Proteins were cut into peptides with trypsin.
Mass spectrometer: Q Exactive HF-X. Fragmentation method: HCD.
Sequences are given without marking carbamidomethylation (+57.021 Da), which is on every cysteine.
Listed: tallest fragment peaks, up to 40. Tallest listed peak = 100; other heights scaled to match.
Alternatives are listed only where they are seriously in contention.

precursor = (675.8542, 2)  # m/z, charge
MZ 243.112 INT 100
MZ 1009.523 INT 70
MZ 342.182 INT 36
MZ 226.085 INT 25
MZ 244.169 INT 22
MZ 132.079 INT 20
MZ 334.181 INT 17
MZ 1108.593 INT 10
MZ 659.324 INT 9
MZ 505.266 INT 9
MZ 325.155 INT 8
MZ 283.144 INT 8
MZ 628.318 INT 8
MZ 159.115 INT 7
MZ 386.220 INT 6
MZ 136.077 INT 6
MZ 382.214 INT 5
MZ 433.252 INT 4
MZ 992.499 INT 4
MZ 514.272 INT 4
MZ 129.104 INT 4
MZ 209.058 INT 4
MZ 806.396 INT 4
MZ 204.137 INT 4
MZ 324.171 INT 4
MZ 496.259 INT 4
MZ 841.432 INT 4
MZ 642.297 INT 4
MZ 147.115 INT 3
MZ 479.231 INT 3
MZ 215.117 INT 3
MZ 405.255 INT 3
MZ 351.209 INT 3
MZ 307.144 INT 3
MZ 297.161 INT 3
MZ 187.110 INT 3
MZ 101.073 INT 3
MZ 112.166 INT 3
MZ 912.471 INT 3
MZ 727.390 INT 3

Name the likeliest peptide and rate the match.
NQVPANVNYFGK
Match confidence: 99%

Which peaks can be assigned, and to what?
243.112  b2
1009.523  y9
342.182  b3
226.085  b2-NH3
334.181  y3-NH3
1108.593  y10
659.324  internal PANVNY
505.266  y9 2+
325.155  b3-NH3
283.144  internal PAN
628.318  y5
136.077  immonium Y
382.214  internal VPAN
992.499  y9-NH3
514.272  y4
129.104  y1-H2O
204.137  y2
324.171  b3-H2O
496.259  y4-H2O
841.432  y7
147.115  y1
215.117  a2
351.209  y3
187.110  y2-NH3
101.073  immonium Q
912.471  y8
727.390  y6

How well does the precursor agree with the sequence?
The computed m/z is 675.8437; the error is therefore +15.6 ppm.

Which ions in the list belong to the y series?
y1, y2, y3, y4, y5, y6, y7, y8, y9 and y10.

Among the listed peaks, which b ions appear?
b2 and b3.